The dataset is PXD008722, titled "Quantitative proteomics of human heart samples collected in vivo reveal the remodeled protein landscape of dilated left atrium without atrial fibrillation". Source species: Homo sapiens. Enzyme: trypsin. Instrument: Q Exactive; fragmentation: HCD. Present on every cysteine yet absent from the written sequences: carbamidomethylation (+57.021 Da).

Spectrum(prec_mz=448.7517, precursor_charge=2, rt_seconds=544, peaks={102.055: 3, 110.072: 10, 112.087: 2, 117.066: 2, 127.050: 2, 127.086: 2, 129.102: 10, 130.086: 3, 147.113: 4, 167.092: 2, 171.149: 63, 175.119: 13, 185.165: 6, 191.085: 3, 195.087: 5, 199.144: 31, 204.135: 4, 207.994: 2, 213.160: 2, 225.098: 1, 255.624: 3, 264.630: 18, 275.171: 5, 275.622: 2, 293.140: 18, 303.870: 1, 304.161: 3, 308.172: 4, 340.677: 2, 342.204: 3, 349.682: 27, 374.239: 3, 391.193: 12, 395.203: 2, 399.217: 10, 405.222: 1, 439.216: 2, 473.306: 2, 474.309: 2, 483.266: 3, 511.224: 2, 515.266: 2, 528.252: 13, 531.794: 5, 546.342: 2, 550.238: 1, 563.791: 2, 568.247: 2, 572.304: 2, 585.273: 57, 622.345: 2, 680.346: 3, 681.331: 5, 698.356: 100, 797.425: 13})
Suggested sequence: VVLGHSER (prob. 99%)
Mods: none | Share of listed intensity explained: 86% | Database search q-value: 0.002 | Protein match: Triosephosphate isomerase (TPI1, P60174) | Species: Homo sapiens | Measured neutral mass: 895.489 Da | Cleavage: one end was not made by the enzyme
Fragment ions: y6 = 698.356; a2 = 171.149; y5 = 585.273; b2 = 199.144; y6 2+ = 349.682; y4 2+ = 264.630; y5 2+ = 293.140; y1 = 175.119; y7 = 797.425; y4 = 528.252; y3 = 391.193; y7 2+ = 399.217; imm H = 110.072; internal VL-CO = 185.165; y6-NH3 = 681.331; internal GH = 195.087; internal LGH = 308.172; imm E = 102.055; y6-H2O = 680.346; y4-H2O 2+ = 255.624; y2 = 304.161; y4-NH3 = 511.224; y6-H2O 2+ = 340.677; y5-NH3 = 568.247; imm R-NH3 = 112.087; internal VL = 213.160; internal GH-CO = 167.092; internal LGHS = 395.203; internal HS = 225.098